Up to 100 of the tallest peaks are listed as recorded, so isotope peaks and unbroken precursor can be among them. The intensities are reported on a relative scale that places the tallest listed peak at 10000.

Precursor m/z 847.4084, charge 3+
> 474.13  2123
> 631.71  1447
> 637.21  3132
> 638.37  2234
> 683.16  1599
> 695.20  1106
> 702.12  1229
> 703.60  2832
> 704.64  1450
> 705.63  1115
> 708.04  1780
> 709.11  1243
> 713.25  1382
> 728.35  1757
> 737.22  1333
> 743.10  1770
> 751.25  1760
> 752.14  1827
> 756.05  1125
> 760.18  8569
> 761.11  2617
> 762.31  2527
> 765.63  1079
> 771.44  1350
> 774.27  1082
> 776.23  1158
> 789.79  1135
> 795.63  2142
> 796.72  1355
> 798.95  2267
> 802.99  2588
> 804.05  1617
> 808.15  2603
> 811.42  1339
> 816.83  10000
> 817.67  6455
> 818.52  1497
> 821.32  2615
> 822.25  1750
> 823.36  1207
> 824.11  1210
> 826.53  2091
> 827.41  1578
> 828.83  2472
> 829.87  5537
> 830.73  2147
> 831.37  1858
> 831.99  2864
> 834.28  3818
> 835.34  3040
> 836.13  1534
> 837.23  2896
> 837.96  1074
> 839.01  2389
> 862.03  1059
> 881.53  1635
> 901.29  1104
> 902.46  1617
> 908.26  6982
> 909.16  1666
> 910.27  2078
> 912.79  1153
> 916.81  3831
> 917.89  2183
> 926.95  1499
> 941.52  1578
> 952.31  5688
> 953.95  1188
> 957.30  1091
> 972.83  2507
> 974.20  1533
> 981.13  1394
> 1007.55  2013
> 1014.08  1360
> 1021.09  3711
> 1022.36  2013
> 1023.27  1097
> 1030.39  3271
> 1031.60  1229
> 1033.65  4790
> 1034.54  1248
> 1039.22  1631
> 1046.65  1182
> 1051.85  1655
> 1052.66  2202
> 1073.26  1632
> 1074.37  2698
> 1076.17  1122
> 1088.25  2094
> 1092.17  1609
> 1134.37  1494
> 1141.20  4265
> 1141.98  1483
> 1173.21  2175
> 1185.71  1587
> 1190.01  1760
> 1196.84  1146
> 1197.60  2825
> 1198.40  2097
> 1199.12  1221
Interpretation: MIHN(+0.98)GIEYGDM(+15.99)QLIAEAYDVLK, tentative, 40% / M(+15.99)IHN(+0.98)GIEYGDMQLIAEAYDVLK, doubtful, 35% / M(+15.99)IHNGIEYGDMQ(+0.98)LIAEAYDVLK, doubtful, 5%
The fragments leave the site open.
Measured neutral mass: 2539.203 Da
Peaks accounted for for the first candidate: 474.13 y4, 637.21 y5, 837.23 y7, 908.26 y8, 1021.09 y9, 1134.37 y10, 631.71 y11^2+, 1022.36 y18^2+, 703.60 b12^2+, 760.18 b13^2+, 816.83 b14^2+, 916.81 b16^2+, 952.31 b17^2+, 1033.65 b18^2+, 1141.20 b20^2+, 1197.60 b21^2+, 909.16 y8 13C

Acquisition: Proteins were proteolysed with trypsin. Peptide fragmentation: CID. Expect fragment mass errors of up to 0.5 m/z.